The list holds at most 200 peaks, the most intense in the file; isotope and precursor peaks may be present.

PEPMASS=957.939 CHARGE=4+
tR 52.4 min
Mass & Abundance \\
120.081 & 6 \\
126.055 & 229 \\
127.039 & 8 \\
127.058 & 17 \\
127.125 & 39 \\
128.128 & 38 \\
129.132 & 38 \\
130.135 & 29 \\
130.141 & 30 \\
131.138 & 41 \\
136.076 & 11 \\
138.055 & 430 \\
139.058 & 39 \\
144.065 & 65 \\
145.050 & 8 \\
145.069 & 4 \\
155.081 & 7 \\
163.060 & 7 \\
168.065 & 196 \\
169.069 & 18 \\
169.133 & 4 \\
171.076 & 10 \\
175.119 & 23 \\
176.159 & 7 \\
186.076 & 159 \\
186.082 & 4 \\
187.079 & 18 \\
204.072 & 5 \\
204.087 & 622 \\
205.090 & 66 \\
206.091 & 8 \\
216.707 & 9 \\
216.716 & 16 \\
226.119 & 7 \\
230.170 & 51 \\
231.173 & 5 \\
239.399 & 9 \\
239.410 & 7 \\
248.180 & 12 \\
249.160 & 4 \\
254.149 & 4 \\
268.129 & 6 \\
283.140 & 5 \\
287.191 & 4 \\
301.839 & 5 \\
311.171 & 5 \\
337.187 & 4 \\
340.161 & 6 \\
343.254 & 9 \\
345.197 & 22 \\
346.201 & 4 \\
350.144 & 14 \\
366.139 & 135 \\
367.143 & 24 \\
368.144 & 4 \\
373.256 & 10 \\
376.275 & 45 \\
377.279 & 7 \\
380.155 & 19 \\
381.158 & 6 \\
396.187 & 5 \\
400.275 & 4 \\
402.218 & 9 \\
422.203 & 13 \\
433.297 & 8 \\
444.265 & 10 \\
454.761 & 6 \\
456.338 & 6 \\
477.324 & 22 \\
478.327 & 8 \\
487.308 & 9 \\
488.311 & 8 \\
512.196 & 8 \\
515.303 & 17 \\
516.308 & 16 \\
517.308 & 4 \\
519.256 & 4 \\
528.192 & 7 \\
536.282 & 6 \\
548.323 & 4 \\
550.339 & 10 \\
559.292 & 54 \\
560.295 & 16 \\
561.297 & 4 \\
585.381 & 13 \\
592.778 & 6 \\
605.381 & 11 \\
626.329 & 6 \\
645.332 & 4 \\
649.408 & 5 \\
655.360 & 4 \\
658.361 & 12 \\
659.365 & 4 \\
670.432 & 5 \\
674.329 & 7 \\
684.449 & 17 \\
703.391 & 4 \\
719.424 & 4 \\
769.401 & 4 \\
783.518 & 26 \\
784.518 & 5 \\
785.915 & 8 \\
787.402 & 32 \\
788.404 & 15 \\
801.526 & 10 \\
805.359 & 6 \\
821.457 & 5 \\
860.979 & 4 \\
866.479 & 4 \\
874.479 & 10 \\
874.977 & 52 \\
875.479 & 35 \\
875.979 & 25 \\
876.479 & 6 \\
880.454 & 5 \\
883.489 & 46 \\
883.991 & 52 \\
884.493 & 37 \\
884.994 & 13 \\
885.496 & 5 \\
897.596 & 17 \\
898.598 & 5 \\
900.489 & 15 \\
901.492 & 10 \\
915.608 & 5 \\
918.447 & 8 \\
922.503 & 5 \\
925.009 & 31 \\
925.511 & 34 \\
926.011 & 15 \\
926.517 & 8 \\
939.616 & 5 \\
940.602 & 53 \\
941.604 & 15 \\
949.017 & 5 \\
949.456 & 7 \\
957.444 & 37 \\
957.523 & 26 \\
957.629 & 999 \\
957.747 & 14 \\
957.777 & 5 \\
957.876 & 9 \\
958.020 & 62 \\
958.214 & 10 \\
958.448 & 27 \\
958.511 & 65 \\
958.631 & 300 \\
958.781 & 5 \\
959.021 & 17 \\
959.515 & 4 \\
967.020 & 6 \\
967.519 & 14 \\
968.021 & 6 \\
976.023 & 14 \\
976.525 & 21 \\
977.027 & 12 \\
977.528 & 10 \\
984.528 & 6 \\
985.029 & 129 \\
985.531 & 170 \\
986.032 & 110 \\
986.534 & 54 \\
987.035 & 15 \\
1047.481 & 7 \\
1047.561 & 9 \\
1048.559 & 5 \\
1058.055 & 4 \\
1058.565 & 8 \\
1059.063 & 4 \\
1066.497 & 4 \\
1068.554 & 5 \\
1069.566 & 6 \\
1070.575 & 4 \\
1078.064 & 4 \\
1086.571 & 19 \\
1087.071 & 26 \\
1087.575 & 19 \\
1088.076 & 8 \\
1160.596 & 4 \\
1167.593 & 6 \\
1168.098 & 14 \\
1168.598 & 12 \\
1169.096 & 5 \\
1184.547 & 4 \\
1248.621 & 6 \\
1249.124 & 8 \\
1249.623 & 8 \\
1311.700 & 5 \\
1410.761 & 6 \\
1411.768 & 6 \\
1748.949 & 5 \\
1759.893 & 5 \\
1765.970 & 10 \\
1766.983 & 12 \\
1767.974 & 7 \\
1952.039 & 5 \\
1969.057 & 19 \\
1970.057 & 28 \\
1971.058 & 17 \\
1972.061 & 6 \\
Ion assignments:
y1 +K[TMT6plex]	376.275
y2 +T	477.324
y3 +Q	605.381
b1 +[TMT6plex]-D	345.197
b2 +V	444.265
b3 +D	559.292
b4 +V	658.361
b5 +E	787.402
b6 +L	900.489
b7 +F	1047.561
ox HexNAc fragment	138.055
ox HexNAc fragment	144.065
ox HexNAc-2H2O	168.065
ox HexNAc-H2O	186.076
ox HexNAc	204.087
ox HexHexNAc	366.139
ox HexHexNAcFuc	512.196
ox Hex2HexNAc	528.192
Y0^2	883.489
Y1^2	985.029
Y2^2	1086.571
Y0	1765.970
Y1	1969.057
p^4	957.444
immonium F	120.081
cleaved tag	230.170
reporter	127.125
reporter	128.128
reporter	129.132
reporter	130.135
reporter	130.141
reporter	131.138
ox HexNAc fragment M+1	139.058
ox HexNAc fragment M+1	145.069
ox HexNAc-2H2O M+1	169.069
ox HexNAc-H2O M+1	187.079
ox HexNAc M+1	205.090
ox HexNAc M+2	206.091
cleaved tag M+1	231.173
b1 M+1	346.201
ox HexHexNAc M+1	367.143
ox HexHexNAc M+2	368.144
y1 M+1	377.279
y2 M+1	478.327
b3 M+1	560.295
b3 M+2	561.297
b4 M+1	659.365
b5 M+1	788.404
Y0^2 M+1	883.991
Y0^2 M+2	884.493
Y0^2 M+3	884.994
b6 M+1	901.492
Y1^2 M+1	985.531
Y1^2 M+2	986.032
Y1^2 M+3	986.534
b7 M+1	1048.559
Y2^2 M+1	1087.071
Y2^2 M+2	1087.575
Y2^2 M+3	1088.076
Y0 M+1	1766.983
Y0 M+2	1767.974
Y1 M+1	1970.057
Y1 M+2	1971.058
Y1 M+3	1972.061
Interpretation: [TMT6plex]-DVDVELFNQTK[TMT6plex] plus an N-glycan near 2061 Da; its composition is open, taking the precursor as the M+2 isotope peak (strong, 90%)
Neutral mass: 3827.727 Da

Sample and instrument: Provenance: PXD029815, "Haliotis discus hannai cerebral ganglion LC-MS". Biological source: Haliotis discus hannai. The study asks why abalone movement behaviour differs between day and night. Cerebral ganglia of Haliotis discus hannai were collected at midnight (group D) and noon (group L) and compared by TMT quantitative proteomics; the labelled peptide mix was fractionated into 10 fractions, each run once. The sample: run type: fraction series; material: cerebral ganglion; time of day: 00:00 (group D) and 12:00 (group L) mixed in TMT set. Digestion protease: trypsin. Acquisition details: instrument LTQ FT, fragmentation HCD.